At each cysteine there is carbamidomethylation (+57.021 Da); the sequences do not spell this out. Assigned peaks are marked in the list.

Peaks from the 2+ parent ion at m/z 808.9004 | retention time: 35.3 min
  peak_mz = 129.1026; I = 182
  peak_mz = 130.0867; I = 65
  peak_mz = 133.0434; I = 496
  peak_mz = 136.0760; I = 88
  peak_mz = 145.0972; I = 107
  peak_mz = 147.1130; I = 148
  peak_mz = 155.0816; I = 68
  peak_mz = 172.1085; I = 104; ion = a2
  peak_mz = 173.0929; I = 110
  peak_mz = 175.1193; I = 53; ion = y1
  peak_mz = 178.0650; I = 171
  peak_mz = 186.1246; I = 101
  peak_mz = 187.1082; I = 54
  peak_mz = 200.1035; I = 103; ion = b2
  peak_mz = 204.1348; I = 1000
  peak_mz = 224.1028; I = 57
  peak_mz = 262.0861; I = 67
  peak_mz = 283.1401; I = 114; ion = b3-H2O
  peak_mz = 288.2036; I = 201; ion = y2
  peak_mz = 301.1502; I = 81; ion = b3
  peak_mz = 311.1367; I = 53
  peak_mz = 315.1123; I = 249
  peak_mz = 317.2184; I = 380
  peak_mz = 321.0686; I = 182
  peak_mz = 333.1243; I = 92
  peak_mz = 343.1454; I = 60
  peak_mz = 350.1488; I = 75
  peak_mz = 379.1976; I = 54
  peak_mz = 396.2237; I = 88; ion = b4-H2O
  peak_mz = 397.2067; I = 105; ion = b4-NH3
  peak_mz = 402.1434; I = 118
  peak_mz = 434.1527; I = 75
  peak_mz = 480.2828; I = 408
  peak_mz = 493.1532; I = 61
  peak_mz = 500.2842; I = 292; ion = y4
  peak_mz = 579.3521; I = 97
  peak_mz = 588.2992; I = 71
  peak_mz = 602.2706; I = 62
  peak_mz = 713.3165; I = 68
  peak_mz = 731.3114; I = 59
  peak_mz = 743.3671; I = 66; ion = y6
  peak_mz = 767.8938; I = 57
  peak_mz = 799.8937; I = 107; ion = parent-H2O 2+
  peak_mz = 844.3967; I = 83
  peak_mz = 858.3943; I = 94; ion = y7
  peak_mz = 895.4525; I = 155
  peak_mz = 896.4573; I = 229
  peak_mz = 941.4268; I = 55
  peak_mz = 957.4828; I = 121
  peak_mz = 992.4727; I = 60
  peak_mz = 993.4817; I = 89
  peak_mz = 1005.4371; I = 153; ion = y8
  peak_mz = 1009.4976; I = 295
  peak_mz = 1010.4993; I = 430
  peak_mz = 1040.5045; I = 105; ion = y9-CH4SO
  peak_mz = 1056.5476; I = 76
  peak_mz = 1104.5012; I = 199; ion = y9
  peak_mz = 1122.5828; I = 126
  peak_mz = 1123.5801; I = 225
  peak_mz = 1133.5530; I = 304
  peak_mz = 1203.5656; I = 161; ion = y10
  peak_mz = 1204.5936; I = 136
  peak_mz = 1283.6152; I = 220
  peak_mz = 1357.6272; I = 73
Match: QATIVVM(+15.99)DQDPDIR
Assignment confidence: very high, 99%
Lower-ranked matches: none found
Theoretical neutral mass: 1615.7876 Da | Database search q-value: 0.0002 | Source protein: Meprin A, alpha (PABA peptide hydrolase), tandem duplicate 1 isoform X1 (mep1a.1, A0AC58I2X8) | Protein's organism: Danio rerio | Neutral mass: 1615.786 Da | Stretches of unproven order: Q1-A2, Q9-D10, P11-D12
Apparently also in the isolation window: ATCCLNSNDVYIGK (2+), giving 147.1130 y1; 173.0929 b2; 204.1348 y2; 317.2184 y3; 333.1243 b3; 480.2828 y4; 493.1532 b4; 579.3521 y5; 895.4525 y8; 1009.4976 y9; 1122.5828 y10

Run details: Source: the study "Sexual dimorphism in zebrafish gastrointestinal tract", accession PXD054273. The sample under study is from Danio rerio. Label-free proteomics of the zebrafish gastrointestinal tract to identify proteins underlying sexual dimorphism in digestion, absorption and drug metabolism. Recorded for this sample: material: gastrointestinal tract. Proteins were cut into peptides with trypsin. Precursors were fragmented using HCD; instrument: Q Exactive HF.